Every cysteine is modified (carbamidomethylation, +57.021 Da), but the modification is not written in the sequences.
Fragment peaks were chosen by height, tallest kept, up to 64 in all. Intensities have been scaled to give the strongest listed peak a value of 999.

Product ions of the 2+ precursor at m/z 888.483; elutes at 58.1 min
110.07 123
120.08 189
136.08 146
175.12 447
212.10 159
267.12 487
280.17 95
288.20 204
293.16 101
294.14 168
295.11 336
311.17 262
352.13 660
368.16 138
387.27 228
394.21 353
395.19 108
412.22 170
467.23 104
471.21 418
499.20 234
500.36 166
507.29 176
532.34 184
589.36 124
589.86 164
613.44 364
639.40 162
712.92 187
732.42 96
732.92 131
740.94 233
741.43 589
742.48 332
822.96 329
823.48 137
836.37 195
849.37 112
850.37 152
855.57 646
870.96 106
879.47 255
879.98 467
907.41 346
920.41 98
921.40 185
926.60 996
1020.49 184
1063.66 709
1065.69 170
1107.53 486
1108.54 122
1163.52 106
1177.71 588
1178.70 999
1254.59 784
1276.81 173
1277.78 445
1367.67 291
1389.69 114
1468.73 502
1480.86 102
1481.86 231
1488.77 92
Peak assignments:
175.12  y1
288.20  y2
387.27  y3
500.36  y4
613.44  y5
742.48  y6
855.57  y7
926.60  y8
1063.66  y9
532.34  y9 2+
1178.70  y10
589.86  y10 2+
1277.78  y11
712.92  y12 2+
1481.86  y13
741.43  y13 2+
822.96  y14 2+
295.11  b2
352.13  b3
499.20  b4
850.37  b7
921.40  b8
1163.52  b10
1389.69  b12
1488.77  b13
732.42  y13-H2O 2+
732.92  y13-NH3 2+
267.12  a2
471.21  a4
879.47  p-H2O 2+
879.98  p-NH3 2+
368.16  int(YGF)
467.23  int(YGFV)
110.07  Imm-H
120.08  Imm-F
136.08  Imm-Y
Proposed peptides: {"MYGFVN(deam)HALELLVIR": "confident, 99%"}
PTMs: deamidation on N6
Calculated monoisotopic mass: 1774.9440 Da
Explained intensity: 64%
Bond coverage: 14 of 14
Species: Homo sapiens
Order not shown by the fragments: none

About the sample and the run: Taxonomy: Homo sapiens. Digested with trypsin. Fragmentation | HCD.